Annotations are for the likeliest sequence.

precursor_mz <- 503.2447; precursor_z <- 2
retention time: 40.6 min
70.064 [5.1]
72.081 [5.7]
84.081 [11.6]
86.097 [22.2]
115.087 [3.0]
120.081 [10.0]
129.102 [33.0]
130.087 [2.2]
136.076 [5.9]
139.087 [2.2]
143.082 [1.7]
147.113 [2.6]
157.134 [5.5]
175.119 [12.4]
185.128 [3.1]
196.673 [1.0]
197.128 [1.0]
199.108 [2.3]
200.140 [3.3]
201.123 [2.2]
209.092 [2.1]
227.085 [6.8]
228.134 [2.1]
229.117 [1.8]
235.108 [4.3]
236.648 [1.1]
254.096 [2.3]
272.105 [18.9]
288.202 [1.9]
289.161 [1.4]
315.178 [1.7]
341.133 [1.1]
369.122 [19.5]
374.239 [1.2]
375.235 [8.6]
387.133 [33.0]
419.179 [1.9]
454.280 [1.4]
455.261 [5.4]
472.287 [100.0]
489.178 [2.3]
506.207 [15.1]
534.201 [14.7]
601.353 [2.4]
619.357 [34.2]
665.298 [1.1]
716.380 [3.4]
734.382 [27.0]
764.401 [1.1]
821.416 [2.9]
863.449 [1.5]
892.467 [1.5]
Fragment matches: y1+ (175.119), y2+ (288.202), y3+ (375.235), y4+ (472.287), y4++ (236.648), y5+ (619.357), y6+ (734.382), b2+ (272.105), b3+ (387.133), b4+ (534.201), y4-H2O+ (454.280), y4-NH3+ (455.261), y4-NH3++ (228.134), b2-H2O+ (254.096), b3-H2O+ (369.122), a4+ (506.207), int(SL) (201.123), immonium P (70.064), immonium K-NH3 (84.081), immonium L/I (86.097), immonium F (120.081)
ID: C(pyrocam)KDFPSLR
Estimated confidence: 0.75

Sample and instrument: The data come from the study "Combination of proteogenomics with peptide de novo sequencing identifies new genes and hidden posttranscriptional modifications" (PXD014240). Derived from Sordaria macrospora. Recorded for this sample: strain: R19027 (wild type); genotype: wild type; genome: PRJNA391581; material: mycelium; time: 7 days; medium: BMM liquid medium; method: trypsin digestion, pH 8. Enzyme used for proteolysis: trypsin.